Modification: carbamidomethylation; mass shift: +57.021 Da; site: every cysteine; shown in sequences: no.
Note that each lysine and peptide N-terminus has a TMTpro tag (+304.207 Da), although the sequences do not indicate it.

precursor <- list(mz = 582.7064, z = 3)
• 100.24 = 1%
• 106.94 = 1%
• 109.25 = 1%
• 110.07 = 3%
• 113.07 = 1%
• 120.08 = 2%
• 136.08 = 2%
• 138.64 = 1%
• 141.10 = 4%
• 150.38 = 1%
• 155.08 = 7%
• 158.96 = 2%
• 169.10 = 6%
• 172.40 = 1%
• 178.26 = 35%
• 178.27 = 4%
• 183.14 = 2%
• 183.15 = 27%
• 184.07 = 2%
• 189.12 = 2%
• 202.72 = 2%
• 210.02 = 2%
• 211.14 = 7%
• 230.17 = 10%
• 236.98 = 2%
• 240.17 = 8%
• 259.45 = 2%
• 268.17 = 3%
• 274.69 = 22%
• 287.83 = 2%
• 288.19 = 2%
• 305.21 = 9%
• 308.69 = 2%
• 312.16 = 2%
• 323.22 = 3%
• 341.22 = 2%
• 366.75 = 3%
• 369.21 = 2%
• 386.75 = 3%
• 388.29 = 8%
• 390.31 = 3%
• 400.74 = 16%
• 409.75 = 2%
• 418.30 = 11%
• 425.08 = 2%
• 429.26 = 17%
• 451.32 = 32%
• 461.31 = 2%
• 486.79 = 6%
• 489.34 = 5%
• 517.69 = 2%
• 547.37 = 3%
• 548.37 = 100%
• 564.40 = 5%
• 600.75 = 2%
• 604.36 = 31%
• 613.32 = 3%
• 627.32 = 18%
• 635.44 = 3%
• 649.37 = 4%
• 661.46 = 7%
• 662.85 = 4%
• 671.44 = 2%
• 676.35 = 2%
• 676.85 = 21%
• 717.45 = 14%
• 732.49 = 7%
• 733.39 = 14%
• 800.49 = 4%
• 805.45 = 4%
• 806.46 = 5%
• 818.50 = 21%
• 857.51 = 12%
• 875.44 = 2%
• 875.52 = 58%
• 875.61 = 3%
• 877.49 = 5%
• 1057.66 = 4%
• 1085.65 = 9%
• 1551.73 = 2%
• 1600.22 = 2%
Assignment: LADLTGPIIPK
Confidence in the match: 99%
Not ruled out: n/a
Calculated monoisotopic mass: 1745.0948 Da | Cleavages seen: 9 of 10 | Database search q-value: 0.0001 | Species: Mus musculus | Neutral mass: 1745.097 Da | Order not fixed by the main ion series: P7-I8
Marked peaks:
155.08,int. GP
183.15,int. PI-CO
211.14,int. PI
268.17,int. GPI
274.69,y2++
305.21,tag ion
369.21,int. LTGP
390.31,a1
418.30,b1
451.32,y1
489.34,b2
548.37,y2
604.36,b3
661.46,y3
717.45,b4
800.49,b5-H2O
818.50,b5
857.51,b6-H2O
875.52,b6
1057.66,a8
1085.65,b8

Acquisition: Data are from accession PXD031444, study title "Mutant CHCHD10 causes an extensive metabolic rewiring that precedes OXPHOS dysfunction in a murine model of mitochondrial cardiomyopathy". The sample analysed here came from Mus musculus. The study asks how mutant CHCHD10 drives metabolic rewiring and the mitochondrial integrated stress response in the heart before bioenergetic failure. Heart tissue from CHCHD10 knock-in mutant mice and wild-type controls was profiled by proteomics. Experimental condition: material: heart. Enzymatic digestion was performed using trypsin. Instrument and fragmentation method: Orbitrap Fusion Lumos, HCD.